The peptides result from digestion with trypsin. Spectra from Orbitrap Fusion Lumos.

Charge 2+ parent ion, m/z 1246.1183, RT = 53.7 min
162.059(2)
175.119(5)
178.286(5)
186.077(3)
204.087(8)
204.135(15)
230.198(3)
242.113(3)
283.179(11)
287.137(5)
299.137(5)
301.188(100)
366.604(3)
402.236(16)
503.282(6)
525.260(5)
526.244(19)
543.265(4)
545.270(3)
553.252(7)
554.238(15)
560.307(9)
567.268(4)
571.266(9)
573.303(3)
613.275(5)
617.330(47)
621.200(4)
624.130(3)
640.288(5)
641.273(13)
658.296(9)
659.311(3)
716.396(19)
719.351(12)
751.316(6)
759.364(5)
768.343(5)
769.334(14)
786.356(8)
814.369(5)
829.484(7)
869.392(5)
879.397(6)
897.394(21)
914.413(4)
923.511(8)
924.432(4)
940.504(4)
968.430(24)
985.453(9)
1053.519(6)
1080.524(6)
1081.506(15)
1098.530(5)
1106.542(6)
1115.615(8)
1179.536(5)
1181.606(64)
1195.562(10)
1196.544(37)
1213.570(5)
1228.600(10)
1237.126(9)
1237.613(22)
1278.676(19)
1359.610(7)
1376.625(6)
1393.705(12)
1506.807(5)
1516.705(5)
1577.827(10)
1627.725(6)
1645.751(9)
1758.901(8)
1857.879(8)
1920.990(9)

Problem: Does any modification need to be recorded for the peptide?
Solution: None to report.

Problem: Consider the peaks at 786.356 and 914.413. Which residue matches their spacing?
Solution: Difference 128.057, in line with glutamine (Q) (residue mass 128.059).

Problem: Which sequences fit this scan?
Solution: QGTFHSQQALDYGTQLVGGTTPGK - near certain, 99%

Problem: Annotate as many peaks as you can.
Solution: 204.135 is y2, 301.188 is y3, 402.236 is y4, 503.282 is y5, 560.307 is y6, 617.330 is y7, 716.396 is y8, 829.484 is y9, 1115.615 is y12, 1278.676 is y13, 1393.705 is y14, 1506.807 is y15, 1577.827 is y16, 1920.990 is y19, 287.137 is b3, 571.266 is b5, 658.296 is b6, 786.356 is b7, 914.413 is b8, 985.453 is b9, 1098.530 is b10, 1213.570 is b11, 1376.625 is b12, 283.179 is y3-H2O, 940.504 is y10-NH3, 553.252 is b5-H2O, 554.238 is b5-NH3, 640.288 is b6-H2O, 641.273 is b6-NH3, 768.343 is b7-H2O, 769.334 is b7-NH3, 897.394 is b8-NH3, 968.430 is b9-NH3, 1080.524 is b10-H2O, 1081.506 is b10-NH3, 1195.562 is b11-H2O, 1196.544 is b11-NH3, 1359.610 is b12-NH3, 1516.705 is b14-H2O, 1645.751 is b15-NH3, 1857.879 is b17-NH3, 1237.126 is prec-H2O++, 1237.613 is prec-NH3++

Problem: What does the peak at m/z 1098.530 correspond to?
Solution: m/z 1098.530 is identified as b10, representing the first 10 residues (QGTFHSQQAL), charge 1+.

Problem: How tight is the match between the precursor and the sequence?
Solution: Error in ppm: +3.3 (calculated m/z 1246.1142).